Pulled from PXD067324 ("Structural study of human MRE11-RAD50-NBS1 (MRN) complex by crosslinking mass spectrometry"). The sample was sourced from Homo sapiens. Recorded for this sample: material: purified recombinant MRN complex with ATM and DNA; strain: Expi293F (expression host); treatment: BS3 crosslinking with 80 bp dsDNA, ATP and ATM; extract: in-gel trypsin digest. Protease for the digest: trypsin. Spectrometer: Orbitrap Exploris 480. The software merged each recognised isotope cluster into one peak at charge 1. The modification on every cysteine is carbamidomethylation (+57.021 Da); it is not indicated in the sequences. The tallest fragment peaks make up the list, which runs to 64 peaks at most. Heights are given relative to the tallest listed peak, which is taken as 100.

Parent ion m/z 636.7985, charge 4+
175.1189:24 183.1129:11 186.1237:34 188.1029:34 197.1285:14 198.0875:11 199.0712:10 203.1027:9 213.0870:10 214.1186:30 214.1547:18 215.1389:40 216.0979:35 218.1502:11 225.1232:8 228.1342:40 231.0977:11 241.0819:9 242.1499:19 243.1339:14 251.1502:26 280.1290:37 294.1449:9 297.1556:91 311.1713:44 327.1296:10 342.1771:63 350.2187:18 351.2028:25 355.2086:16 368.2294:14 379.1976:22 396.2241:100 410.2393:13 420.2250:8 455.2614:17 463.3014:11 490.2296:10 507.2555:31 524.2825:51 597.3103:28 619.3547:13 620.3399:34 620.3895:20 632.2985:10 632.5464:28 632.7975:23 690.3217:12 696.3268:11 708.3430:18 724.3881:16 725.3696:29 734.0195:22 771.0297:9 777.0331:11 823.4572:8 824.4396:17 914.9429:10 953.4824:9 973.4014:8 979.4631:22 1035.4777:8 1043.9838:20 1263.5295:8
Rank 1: NTELEEWLRQEM[Dioxidation]EVQNQHAK
Posterior probability: 50%
Also possible: NTELEEW[Dioxidation]LRQEMEVQNQHAK [40%]
From protein: Nibrin (NBN, O60934)
Protein positions: 716-735
Fragment matches under the best match: 188.10 a2; 198.09 b2-H2O; 199.07 b2-NH3; 216.10 b2; 218.15 y2; 327.13 b3-H2O; 342.18 int. VQN; 355.21 y3; 597.31 y5; 632.30 prec-H2O^4; 632.55 prec-NH3^4; 632.80 prec-NH3^4 M+1; 696.33 y16^3; 708.34 y6-NH3; 725.37 y6; 734.02 y17^3; 777.03 y18^3; 824.44 y7; 914.94 y14^2; 953.48 y8; 979.46 y15^2; 1035.48 y16-NH3^2; 1043.98 y16^2